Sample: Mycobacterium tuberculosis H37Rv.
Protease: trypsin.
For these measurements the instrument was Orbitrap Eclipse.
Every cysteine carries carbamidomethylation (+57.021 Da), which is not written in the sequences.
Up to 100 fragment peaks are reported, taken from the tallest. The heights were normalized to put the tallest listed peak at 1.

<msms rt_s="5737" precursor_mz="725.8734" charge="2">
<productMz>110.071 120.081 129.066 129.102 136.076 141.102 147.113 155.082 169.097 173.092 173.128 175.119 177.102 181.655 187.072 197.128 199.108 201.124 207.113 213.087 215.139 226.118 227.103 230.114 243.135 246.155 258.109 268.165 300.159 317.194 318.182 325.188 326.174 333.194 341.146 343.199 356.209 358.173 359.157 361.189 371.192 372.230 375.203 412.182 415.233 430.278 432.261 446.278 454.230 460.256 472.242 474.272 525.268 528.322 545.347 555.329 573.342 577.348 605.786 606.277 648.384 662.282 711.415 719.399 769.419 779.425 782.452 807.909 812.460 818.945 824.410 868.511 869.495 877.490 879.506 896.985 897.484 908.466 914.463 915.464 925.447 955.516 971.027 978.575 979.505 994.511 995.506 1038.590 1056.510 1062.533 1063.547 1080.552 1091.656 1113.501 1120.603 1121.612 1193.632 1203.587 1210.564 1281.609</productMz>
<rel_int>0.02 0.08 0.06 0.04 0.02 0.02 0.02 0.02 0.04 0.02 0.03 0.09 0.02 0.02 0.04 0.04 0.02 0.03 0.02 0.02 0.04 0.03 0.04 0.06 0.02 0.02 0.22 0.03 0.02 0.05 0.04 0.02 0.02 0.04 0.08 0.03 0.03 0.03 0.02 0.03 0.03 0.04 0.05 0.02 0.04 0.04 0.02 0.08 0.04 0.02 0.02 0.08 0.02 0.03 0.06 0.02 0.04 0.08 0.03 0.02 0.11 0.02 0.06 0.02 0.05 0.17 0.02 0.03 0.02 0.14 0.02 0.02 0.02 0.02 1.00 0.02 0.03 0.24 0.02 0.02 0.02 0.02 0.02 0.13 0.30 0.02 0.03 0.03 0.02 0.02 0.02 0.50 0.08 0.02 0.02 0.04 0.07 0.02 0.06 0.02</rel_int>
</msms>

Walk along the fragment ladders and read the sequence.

Converting the precursor at m/z 725.8734 (2+) to neutral mass gives 1449.732 Da.

y ions read from the C-terminal end; the starting point is water plus a proton (19.018):
y1 175.119: +156.101 = R
y2 246.155: +71.036 = A
y3 317.194: +71.039 = A
y4 430.278: +113.084 = L/I
y5 577.348: +147.070 = F
y6 648.384: +71.036 = A
y7 779.425: +131.041 = M
y8 908.466: +129.041 = E
y9 979.505: +71.039 = A
y10 1080.552: +101.047 = T
y11 1193.632: +113.080 = L/I
From the final y ion to the full peptide (MH+): 257.11 = tentatively A + W, or E + Q, order unknown

b fragments, read from the N-terminus, starting with one proton (1.007):
b ion 129.066: +128.059 = tentatively Q, or A + G, order unknown
b ion 258.109: +129.043 = E
b ion 371.192: +113.083 = L/I
b ion 472.242: +101.050 = T

Combined: [128.059]ELTAEMAFLAAR. These steps give only the mass of each gap. Read L as L or I.

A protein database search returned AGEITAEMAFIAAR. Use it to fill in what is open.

- AG: calculated 128.059, observed 128.059
Its calculated mass is 1449.729 Da, and the precursor gives 1449.732.

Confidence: 99%
Assigned peaks: 120.081 = imm(F); 129.066 = b2; 175.119 = y1; 230.114 = a3; 246.155 = y2; 258.109 = b3; 317.194 = y3; 343.199 = a4; 371.192 = b4; 430.278 = y4; 454.230 = b5-18; 472.242 = b5; 525.268 = b6-18; 577.348 = y5; 648.384 = y6; 779.425 = y7; 908.466 = y8; 979.505 = y9; 1062.533 = y10-18; 1080.552 = y10; 1193.632 = y11